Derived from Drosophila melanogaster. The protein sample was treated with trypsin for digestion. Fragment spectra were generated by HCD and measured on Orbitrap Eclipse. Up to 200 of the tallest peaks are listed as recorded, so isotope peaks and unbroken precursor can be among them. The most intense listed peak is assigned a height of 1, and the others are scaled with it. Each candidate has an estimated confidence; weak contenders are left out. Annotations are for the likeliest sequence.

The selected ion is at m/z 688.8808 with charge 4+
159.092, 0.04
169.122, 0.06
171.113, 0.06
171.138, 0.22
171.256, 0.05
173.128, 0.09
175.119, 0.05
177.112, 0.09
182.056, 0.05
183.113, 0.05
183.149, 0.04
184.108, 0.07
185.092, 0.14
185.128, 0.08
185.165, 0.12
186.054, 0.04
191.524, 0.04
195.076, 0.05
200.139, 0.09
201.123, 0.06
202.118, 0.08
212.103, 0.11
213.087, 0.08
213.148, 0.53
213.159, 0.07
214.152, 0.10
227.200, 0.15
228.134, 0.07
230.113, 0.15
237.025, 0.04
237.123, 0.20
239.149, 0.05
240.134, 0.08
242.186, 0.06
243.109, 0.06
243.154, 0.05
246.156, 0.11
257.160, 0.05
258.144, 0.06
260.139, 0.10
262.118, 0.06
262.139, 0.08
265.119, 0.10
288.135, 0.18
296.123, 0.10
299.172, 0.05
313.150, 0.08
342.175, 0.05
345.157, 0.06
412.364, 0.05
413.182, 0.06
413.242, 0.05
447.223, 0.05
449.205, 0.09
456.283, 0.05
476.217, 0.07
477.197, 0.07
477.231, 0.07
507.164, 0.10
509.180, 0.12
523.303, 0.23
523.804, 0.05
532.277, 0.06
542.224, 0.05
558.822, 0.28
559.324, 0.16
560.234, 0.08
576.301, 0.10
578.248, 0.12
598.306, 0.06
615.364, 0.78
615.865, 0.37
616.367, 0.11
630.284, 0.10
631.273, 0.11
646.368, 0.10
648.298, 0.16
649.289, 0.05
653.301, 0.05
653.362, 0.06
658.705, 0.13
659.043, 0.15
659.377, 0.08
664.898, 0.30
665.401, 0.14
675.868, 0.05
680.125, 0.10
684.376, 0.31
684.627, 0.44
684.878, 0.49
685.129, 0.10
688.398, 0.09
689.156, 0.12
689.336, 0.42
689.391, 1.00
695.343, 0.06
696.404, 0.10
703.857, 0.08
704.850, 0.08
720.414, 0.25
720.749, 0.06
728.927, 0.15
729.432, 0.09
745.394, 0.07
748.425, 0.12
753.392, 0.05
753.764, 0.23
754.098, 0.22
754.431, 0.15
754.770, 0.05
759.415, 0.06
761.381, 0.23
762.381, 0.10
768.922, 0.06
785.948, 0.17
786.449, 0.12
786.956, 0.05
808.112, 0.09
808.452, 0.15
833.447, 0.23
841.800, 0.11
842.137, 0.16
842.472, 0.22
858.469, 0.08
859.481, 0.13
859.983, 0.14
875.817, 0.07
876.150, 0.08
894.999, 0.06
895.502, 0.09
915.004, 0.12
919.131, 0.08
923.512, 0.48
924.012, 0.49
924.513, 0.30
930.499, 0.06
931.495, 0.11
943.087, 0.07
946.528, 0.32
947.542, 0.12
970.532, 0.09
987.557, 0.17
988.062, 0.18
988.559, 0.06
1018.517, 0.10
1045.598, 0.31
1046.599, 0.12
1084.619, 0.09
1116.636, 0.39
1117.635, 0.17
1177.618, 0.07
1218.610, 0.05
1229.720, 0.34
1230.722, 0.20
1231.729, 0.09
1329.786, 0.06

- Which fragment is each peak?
  y11++ (615.364), y17++ 13C (924.012), parent-NH3++++ 13C (684.878), y17++ (923.512), parent-NH3++++ (684.627), y10 (1116.636), y11++ 13C (615.865), y11 (1229.720), y8 (946.528), parent-H2O++++ (684.376), y9 (1045.598), y17++ 13C2 (924.513), y12++ (664.898), y10++ (558.822), y13-NH3++ (720.414), y21+++ (753.764), y9++ (523.303), y7 (833.447), b7-H2O (761.381), y21+++ 13C (754.098), y23+++ 13C2 (842.472), y11 13C (1230.722), int TY-CO (237.123), y18++ 13C (988.062), y14++ (785.948), y10 13C (1117.635), y18++ (987.557), y23+++ 13C (842.137), b6-H2O (648.298), y10++ 13C (559.324), y18+++ 13C (659.043), y21+++ 13C2 (754.431), b2 (230.113), y22+++ 13C (808.452), y13++ (728.927), y12++ 13C (665.401), y15++ 13C (859.983), y18+++ (658.705), y15++ (859.481), y9 13C (1046.599), y17-NH3++ (915.004), b5-NH3 (578.248), int VL-CO (185.165), y14++ 13C (786.449), y23+++ (841.800), b2-H2O (212.103), y11++ 13C2 (616.367), b10-NH3 (1018.517), y19+++ (696.404), y5 (576.301), b7-H2O 13C (762.381), parent-NH3++++ 13C2 (685.129), int TY (265.119), y11 13C2 (1231.729), y13++ 13C (729.432), y16++ 13C (895.502), y22+++ (808.112), int QV-CO (200.139), int AL (185.128), b2-NH3 (213.087), b3-H2O (313.150), y18+++ 13C2 (659.377), b13-H2O++ (703.857), y2 (262.139), a2 (202.118), b4-NH3 (477.197), b4-H2O (476.217), int QV (228.134), y4 (477.231), int VL (213.159), y16++ (894.999), y18++ 13C2 (988.559), int FN (262.118), int NQ (243.109), int LK (242.186), int AV (171.113), y14++ 13C2 (786.956), b14-H2O++ (753.392), y21+++ 13C3 (754.770), int NQV (342.175), int KGA (257.160), y9++ 13C (523.804)

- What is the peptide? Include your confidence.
  QTTYTALKGAFNQVLAVLTRVSQDK (0.99)

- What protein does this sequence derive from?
  Neurochondrin homolog (Neurochondrin, Q9VI25), residues 343 to 367; number of other genes with the same peptide: 1.

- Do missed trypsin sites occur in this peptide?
  Total missed: 2 (after K8 and R20).

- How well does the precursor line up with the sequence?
  m/z calculated: 688.8803. Resulting error: +0.8 ppm.

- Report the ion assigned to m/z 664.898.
  The ion at m/z 664.898 is y12++, corresponding to the last 12 residues (VLAVLTRVSQDK), charge 2+.